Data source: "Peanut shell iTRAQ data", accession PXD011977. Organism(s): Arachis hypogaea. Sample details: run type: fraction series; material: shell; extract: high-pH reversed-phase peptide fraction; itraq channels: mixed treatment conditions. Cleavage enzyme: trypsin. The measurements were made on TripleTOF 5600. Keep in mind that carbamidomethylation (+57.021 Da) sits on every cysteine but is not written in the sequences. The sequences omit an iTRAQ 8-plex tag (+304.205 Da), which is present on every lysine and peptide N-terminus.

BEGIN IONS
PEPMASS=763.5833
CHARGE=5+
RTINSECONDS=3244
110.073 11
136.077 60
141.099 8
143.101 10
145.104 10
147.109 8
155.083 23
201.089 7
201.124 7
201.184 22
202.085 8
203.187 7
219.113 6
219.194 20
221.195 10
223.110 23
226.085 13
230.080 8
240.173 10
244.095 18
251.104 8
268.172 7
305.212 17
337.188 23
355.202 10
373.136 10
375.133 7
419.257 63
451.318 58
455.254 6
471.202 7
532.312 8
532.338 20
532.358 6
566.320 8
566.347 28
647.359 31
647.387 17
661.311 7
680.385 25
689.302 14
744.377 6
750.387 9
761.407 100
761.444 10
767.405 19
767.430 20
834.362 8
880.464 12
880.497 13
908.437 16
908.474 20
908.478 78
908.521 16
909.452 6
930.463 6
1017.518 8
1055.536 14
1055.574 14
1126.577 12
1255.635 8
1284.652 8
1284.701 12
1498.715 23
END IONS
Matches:
- NIDNFFAENEMLAFSM[Oxidation]HVVPGISYSNDK, toss-up
- NIDNFFAENEM[Oxidation]LAFSMHVVPGISYSNDK, toss-up
Protein match: Catalase (Ahy_A08g037744, A0A445BRP0)
Protein's organism: Arachis hypogaea
Neutral mass: 3812.880 Da
Assigned peaks (first sequence): y1 at 451.318, y2 at 566.347, y3 at 680.385, y4 at 767.430, y6 at 1017.518, y9 at 1284.652, b1 at 419.257, b2 at 532.338, b3 at 647.359, b4 at 761.407, b5 at 908.478, b6 at 1055.536, b7 at 1126.577, b8 at 1255.635, b10 at 1498.715, y4-NH3 at 750.387, b4-NH3 at 744.377, int PG at 155.083, int AE at 201.089, int IS at 201.124, int FA at 219.113, int SY-CO at 223.110, int EN at 244.095, int SY at 251.104, int ENE at 373.136, int NEM at 375.133, int SM[Oxidation]HV at 471.202, H immonium at 110.073, Y immonium at 136.077, cleaved tag at 305.212